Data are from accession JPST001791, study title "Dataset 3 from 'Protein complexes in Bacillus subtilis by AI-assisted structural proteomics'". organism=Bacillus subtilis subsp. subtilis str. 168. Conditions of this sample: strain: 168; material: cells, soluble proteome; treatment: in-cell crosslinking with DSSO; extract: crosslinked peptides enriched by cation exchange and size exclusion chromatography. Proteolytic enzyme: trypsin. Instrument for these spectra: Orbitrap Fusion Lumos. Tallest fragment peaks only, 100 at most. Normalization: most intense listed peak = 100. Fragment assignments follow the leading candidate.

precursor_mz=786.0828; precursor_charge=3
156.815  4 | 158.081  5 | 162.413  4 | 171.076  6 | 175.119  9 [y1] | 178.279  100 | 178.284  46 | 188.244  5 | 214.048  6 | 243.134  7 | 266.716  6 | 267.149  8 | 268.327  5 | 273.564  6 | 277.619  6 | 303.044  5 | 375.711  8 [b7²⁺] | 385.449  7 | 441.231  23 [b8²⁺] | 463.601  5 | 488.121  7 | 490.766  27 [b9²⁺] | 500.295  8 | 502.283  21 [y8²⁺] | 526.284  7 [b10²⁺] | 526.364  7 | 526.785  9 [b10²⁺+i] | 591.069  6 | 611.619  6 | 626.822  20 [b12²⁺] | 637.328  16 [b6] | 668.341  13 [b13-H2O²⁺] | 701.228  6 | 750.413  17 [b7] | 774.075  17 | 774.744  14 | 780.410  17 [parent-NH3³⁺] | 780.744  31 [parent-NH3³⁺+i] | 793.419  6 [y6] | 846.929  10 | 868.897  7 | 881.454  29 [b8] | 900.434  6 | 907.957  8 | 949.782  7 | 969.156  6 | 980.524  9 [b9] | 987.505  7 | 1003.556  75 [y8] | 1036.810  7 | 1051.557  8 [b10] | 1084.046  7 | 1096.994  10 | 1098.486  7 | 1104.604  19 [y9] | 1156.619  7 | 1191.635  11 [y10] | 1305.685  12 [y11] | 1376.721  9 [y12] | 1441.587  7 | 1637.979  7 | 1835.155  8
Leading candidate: HGESLIIMVANSTPIDQYIVR
Match probability: 99%
Could also be: none in contention
Modifications: none | Formula: C104H170N28O32S | Organism: Bacillus subtilis | Observed mass: 2355.227 Da | Order not fixed by the main ion series: H1-I6, P14-I15, D16-V20